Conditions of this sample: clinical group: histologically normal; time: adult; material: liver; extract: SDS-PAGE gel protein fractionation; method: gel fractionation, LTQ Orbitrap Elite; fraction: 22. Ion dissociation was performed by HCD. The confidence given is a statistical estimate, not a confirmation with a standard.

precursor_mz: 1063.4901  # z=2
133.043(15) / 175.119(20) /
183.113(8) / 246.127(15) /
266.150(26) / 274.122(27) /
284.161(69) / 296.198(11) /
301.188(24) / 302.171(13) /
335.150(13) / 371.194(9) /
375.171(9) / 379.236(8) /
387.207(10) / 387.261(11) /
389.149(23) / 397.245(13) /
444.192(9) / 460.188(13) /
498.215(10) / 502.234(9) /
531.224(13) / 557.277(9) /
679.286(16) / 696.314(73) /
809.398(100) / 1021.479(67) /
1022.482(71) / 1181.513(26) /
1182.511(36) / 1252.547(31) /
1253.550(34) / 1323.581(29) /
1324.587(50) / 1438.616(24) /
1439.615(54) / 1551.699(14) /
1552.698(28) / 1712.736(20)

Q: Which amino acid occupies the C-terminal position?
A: R, that is, arginine.

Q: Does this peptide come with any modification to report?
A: Yes. Modification(s): carbamidomethylation on C5, carbamidomethylation on C10 and carbamidomethylation on C17.

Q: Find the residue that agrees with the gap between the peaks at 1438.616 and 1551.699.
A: Gap of 113.083 observed, consistent with residue mass 113.084 for leucine or isoleucine (L/I).

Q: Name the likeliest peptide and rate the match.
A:
* LSTLC(cam)LDAAC(cam)PDLPTYC(cam)R (0.99)

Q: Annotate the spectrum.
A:
  133.04 imm(C(cam))
  175.12 y1
  183.11 b2-18
  246.13 internal-LC(cam)-28
  274.12 internal-LC(cam)
  284.16 b3-18
  302.17 b3
  335.15 y2
  371.19 internal-LDAA
  375.17 internal-TLC(cam)
  387.21 internal-LC(cam)L
  389.15 internal-C(cam)LD
  397.25 b4-18
  460.19 internal-C(cam)LDA
  498.22 y3
  502.23 internal-LC(cam)LD
  557.28 b5-18
  679.29 y5-17
  696.31 y5
  809.40 y6
  1021.48 y8
  1022.48 y8 iso1
  1181.51 y9
  1182.51 y9 iso1
  1252.55 y10
  1253.55 y10 iso1
  1323.58 y11
  1438.62 y12
  1551.70 y13